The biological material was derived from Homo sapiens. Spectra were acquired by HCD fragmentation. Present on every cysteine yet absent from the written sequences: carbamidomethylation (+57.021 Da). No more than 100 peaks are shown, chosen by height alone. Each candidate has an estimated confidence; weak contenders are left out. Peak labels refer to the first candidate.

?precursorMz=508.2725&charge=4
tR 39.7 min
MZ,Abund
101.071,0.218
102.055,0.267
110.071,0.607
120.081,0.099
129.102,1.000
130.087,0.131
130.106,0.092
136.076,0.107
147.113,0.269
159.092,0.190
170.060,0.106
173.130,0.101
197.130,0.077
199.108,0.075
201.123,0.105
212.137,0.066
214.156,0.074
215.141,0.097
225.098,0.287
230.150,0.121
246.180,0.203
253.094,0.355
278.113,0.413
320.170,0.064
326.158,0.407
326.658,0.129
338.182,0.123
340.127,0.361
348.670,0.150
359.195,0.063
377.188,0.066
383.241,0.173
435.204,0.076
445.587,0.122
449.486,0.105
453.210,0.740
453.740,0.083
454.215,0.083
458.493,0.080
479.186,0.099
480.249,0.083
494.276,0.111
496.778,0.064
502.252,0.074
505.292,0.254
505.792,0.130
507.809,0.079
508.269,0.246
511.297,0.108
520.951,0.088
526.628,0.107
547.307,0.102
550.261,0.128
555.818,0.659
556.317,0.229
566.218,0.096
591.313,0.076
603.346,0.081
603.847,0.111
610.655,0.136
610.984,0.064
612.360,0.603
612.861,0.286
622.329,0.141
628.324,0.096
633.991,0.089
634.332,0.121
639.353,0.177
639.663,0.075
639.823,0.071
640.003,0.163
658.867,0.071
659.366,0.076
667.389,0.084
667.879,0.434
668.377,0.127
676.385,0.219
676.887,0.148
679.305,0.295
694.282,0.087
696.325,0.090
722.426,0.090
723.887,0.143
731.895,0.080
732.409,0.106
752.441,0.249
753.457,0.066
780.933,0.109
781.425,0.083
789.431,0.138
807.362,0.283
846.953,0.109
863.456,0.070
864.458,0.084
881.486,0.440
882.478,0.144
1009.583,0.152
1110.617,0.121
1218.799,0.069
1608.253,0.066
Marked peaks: 147.113 = y1, 246.180 = y2, 383.241 = y3, 511.297 = y4, 639.353 = y5, 752.441 = y6, 881.486 = y7, 1009.583 = y8, 505.292 = y8^2+, 1110.617 = y9, 555.818 = y9^2+, 612.360 = y10^2+, 676.385 = y11^2+, 494.276 = y12^3+, 789.431 = y13^2+, 526.628 = y13^3+, 846.953 = y14^2+, 610.655 = y15^3+, 639.663 = y16^3+, 201.123 = b2, 338.182 = b3, 453.210 = b4, 550.261 = b5, 679.305 = b6, 807.362 = b7, 639.823 = b11^2+, 129.102 = y1-H2O, 130.087 = y1-NH3, 622.329 = y5-NH3, 864.458 = y7-NH3, 496.778 = y8-NH3^2+, 547.307 = y9-NH3^2+, 603.346 = y10-H2O^2+, 603.847 = y10-NH3^2+, 667.389 = y11-H2O^2+, 667.879 = y11-NH3^2+, 731.895 = y12-H2O^2+, 780.933 = y13-NH3^2+, 320.170 = b3-H2O, 435.204 = b4-H2O, 502.252 = b9-H2O^2+, 173.130 = a2, 508.269 = precursor^4+, 197.130 = int LT-H2O, 212.137 = int TK-H2O, 215.141 = int LT, 225.098 = int SH, 230.150 = int TK, 253.094 = int HD, 340.127 = int SHD, 359.195 = int TKE, 479.186 = int HDPE, 101.071 = imm Q, 102.055 = imm E, 110.071 = imm H, 130.106 = y1-H2O iso1, 454.215 = b4 iso1, 505.792 = y8^2+ iso1, 556.317 = y9^2+ iso1, 610.984 = y15^3+ iso1, 612.861 = y10^2+ iso1, 640.003 = y16^3+ iso1, 668.377 = y11-NH3^2+ iso1, 676.887 = y11^2+ iso1
Putative peptide: LSHDPEQLTKELQQHVK
Certainty: 99%
Elemental formula: C88H144N26O29
Calculated mass: 2029.0593 Da
Intensity explained: 76%
Bonds covered: 16 of 16